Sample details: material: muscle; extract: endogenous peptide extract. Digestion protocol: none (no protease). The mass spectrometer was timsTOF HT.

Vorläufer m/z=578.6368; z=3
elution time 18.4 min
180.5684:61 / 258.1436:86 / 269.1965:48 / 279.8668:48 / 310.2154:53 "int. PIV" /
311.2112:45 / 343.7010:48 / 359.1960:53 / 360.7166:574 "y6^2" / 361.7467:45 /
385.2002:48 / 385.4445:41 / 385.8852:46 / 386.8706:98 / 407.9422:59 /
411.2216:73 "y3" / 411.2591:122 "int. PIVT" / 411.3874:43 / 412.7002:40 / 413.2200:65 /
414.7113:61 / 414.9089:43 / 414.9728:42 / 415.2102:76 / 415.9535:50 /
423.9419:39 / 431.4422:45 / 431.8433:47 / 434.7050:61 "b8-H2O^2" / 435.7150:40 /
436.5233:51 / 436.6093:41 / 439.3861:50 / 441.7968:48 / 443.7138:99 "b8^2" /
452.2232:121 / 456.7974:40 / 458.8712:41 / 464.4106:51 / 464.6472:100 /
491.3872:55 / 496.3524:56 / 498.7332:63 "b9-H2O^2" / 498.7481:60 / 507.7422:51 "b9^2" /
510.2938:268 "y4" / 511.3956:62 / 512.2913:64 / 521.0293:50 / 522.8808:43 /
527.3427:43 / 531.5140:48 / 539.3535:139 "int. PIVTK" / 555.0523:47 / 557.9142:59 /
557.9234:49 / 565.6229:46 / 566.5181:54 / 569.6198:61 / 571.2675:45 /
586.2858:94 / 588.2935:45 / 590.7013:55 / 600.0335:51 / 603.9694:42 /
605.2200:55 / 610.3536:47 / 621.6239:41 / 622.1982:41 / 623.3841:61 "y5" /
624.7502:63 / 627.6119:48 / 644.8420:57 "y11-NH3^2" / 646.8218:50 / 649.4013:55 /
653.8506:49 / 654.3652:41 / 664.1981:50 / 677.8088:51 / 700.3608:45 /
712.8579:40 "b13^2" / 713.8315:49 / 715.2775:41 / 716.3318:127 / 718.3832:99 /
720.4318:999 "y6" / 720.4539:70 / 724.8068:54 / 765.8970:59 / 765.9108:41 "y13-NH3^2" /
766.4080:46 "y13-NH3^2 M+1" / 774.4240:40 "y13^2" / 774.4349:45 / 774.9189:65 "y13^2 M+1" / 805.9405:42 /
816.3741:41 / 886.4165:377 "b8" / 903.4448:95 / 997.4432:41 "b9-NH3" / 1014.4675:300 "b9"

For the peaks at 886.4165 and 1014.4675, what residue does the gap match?
The difference is 128.0510, which corresponds to glutamine (Q), residue mass 128.0586.

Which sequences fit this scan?
GELEKEEAQPIVTKY
Estimated probability: 99%

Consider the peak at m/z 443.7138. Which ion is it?
m/z 443.7138 represents b8^2, namely the first 8 residues (GELEKEEA), charge 2+.

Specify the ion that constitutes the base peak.
At m/z 720.4318: y6, corresponding to the last 6 residues (PIVTKY), charge 1+.

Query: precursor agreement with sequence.
The computed m/z is 578.6367; the error is therefore +0.1 ppm.